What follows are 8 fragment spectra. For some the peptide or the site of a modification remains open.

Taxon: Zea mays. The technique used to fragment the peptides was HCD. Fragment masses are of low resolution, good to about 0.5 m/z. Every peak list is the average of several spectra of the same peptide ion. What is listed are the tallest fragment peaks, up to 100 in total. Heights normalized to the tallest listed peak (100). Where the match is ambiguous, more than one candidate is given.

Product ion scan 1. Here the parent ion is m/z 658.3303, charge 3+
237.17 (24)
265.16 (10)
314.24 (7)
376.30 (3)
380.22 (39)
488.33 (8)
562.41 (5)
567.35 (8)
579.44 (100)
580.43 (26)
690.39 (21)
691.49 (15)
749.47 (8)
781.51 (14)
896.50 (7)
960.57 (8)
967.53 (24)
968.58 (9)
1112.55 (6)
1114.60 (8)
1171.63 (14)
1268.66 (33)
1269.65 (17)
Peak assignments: {"579.44": "y5", "781.51": "y7", "967.53": "y9", "1114.60": "y10", "1171.63": "y11", "1268.66": "y12", "314.24": "b3", "562.41": "y5-17", "580.43": "y5 isotope", "968.58": "y9 isotope", "1269.65": "y12 isotope"}
Peptide: LVTYDLPGFGESDPHIGR, 90%
Molecular formula: C89H133N23O28

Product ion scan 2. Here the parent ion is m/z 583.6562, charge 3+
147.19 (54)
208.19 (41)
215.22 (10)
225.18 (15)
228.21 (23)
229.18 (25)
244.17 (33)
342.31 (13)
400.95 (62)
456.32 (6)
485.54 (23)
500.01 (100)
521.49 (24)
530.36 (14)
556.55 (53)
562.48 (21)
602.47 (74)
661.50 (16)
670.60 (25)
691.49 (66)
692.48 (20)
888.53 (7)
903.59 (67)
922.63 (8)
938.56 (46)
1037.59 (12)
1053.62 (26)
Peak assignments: {"147.19": "y1", "602.47": "y5", "903.59": "y8", "244.17": "y2-17", "208.19": "b2-18", "562.48": "b5-18", "691.49": "b6-18", "692.48": "b6-18 isotope"}
Peptide: QPLLQEHSTIVEINK, 60%

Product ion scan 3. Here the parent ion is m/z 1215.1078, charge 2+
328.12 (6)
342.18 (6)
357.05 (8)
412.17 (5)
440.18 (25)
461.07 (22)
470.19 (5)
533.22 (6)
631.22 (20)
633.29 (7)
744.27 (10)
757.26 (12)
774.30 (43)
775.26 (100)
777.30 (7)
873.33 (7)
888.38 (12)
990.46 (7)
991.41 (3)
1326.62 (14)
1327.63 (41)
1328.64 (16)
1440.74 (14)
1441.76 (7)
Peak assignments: {"775.26": "y7", "888.38": "y8", "1327.63": "y12", "1440.74": "y13", "757.26": "y7-18", "461.07": "b4-17", "631.22": "b6-17", "744.27": "b7-17", "873.33": "b8-17", "1328.64": "y12 isotope", "1441.76": "y13 isotope"}
Peptide: QYADAVIEVLPTQLIPDDDEGK, 60%

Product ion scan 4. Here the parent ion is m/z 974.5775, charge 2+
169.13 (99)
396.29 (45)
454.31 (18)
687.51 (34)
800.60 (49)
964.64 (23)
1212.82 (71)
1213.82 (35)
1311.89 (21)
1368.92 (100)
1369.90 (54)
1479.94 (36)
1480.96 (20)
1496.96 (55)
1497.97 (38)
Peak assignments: {"687.51": "y7", "800.60": "y8", "1212.82": "y12", "1311.89": "y13", "1368.92": "y14", "1496.96": "y15", "1479.94": "y15-17", "1213.82": "y12 isotope", "1369.90": "y14 isotope", "1480.96": "y15-17 isotope", "1497.97": "y15 isotope"}
Peptide: LAPAVQGVDALIILTSAAPK, 90%
Molecular formula: C89H154N22O26

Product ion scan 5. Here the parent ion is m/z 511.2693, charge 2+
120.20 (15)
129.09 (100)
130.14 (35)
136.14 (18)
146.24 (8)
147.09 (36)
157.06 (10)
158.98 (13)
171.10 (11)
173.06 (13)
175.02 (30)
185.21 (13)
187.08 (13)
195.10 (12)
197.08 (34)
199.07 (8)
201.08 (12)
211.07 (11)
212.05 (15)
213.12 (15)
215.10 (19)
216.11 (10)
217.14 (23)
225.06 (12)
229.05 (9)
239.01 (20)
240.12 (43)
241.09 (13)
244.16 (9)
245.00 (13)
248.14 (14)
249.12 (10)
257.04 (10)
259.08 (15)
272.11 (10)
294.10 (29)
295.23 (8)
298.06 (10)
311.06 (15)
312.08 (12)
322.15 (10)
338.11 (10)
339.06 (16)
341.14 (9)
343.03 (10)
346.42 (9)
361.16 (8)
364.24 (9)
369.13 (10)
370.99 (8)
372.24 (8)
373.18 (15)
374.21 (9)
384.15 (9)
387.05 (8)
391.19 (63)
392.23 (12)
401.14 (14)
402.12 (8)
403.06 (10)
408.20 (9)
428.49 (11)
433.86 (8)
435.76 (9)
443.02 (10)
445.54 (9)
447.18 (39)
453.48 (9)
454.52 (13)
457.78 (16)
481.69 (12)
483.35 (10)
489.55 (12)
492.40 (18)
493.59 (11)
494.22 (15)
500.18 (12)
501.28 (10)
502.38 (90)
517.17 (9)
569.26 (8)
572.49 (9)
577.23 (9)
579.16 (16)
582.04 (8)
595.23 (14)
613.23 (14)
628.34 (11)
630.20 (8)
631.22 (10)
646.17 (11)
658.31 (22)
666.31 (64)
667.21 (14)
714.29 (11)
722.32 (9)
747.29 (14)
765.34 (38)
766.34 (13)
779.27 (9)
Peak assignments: {"147.09": "y1", "294.10": "y2", "391.19": "y3", "666.31": "y6", "765.34": "y7", "447.18": "y8^2+", "257.04": "b2", "631.22": "b6", "129.09": "y1-18", "373.18": "y3-18", "240.12": "b2-17", "338.11": "b3-18", "613.23": "b6-18", "229.05": "a2", "502.38": "precursor-18^2+", "392.23": "y3 isotope", "667.21": "y6 isotope", "766.34": "y7 isotope"}
Peptide: QQVSSTPFK, 99%
Molecular formula: C45H72N12O15

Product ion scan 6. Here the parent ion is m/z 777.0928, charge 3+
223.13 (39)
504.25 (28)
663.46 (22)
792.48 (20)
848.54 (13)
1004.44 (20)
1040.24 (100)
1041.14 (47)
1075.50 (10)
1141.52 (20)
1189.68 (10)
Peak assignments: {"1004.44": "y10", "1141.52": "y11", "1040.24": "y18^2+", "663.46": "b10^2+", "848.54": "b14-18^2+", "223.13": "a2"}
Peptide: LHWLQLLHFHIGSMIPTTGK, 60%

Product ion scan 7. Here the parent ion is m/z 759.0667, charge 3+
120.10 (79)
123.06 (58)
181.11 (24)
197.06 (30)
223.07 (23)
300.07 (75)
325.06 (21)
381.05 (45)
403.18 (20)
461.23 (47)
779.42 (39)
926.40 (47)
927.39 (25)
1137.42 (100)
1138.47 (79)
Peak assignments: {"461.23": "y4", "1137.42": "y10", "300.07": "b3", "779.42": "b8", "926.40": "b9", "120.10": "imm(F)", "927.39": "b9 isotope", "1138.47": "y10 isotope"}
Peptide: LEGLPGVLFVLPDSYVDAENK, 90%
Molecular formula: C105H163N23O33

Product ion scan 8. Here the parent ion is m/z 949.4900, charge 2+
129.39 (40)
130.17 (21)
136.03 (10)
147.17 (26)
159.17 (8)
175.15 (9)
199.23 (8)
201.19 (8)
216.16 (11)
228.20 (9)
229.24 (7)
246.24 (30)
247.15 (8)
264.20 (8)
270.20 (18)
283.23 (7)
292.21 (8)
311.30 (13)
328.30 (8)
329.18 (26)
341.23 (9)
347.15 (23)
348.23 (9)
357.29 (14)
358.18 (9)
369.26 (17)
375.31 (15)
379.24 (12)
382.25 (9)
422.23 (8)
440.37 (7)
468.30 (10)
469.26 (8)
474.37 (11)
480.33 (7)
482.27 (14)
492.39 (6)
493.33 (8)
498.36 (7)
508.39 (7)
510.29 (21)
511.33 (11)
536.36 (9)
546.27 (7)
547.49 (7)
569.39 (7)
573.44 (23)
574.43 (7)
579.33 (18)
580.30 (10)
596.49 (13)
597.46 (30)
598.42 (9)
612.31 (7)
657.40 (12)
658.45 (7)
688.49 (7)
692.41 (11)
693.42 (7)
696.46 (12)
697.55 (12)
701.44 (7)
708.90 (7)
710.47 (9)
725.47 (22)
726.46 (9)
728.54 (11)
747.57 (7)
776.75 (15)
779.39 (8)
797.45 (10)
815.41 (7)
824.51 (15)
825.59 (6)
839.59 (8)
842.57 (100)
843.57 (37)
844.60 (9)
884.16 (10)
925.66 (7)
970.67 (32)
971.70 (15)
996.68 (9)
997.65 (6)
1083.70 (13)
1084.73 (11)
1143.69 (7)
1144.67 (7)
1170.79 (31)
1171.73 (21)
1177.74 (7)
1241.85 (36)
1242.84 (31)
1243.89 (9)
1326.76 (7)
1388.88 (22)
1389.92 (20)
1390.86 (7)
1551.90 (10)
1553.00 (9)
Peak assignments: {"147.17": "y1", "246.24": "y2", "375.31": "y3", "474.37": "y4", "573.44": "y5", "688.49": "y6", "842.57": "y8", "970.67": "y9", "1083.70": "y10", "1170.79": "y11", "1241.85": "y12", "1388.88": "y13", "1551.90": "y14", "776.75": "y14^2+", "884.16": "y16^2+", "347.15": "b3", "510.29": "b4", "657.40": "b5", "815.41": "b7", "228.20": "y2-18", "357.29": "y3-18", "824.51": "y8-18", "201.19": "b2-18", "329.18": "b3-18", "492.39": "b4-18", "493.33": "b4-17", "710.47": "b6-18", "797.45": "b7-18", "482.27": "a4", "728.54": "y7-17 or b6", "136.03": "imm(Y)", "574.43": "y5 isotope", "658.45": "b5 isotope", "843.57": "y8 isotope", "971.70": "y9 isotope", "1084.73": "y10 isotope", "1171.73": "y11 isotope", "1242.84": "y12 isotope", "1389.92": "y13 isotope", "1553.00": "y14 isotope"}
Peptide: MSQYFASLKPGDVVEVK, 99%
Molecular formula: C86H136N20O26S